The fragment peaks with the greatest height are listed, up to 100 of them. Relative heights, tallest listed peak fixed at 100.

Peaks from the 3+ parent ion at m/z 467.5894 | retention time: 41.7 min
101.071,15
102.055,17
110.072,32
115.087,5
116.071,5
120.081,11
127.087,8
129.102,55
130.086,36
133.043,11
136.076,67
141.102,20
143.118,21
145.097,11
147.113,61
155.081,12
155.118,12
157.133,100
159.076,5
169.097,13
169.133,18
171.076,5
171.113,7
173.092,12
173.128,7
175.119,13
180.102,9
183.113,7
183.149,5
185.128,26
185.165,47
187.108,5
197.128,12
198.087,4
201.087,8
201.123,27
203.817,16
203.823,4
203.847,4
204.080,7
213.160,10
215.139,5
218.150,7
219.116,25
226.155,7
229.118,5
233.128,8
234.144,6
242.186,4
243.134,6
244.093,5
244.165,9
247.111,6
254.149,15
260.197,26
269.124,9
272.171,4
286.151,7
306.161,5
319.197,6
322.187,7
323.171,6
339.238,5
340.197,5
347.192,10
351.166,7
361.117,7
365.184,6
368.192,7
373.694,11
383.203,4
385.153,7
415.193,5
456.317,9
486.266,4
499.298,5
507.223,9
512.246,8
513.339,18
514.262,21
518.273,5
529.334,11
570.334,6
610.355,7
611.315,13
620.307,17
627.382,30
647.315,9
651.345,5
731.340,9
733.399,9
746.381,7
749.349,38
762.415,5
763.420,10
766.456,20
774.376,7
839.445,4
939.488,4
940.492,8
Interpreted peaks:
147.11  y1
260.20  y2
456.32  y4
513.34  y5
627.38  y6
651.35  y11++
229.12  b2
514.26  b4
611.32  b5
306.16  b5++
774.38  b6
129.10  y1-H2O
130.09  y1-NH3
242.19  y2-H2O
610.36  y6-NH3
368.19  b3-NH3
201.12  a2
486.27  a4
746.38  a6
254.15  int. GPV
269.12  int. NGP
383.20  int. REP
415.19  int. ERE
512.25  int. EREP
102.06  immonium E
136.08  immonium Y
Sequences that fit:
1) VEREPYNGPVIK [firm, 99%]
PTMs: none; Precursor error: +0.3 ppm; Explained intensity: 36%

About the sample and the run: Protein digestion was performed with trypsin. Mass spectrometer used: Q Exactive.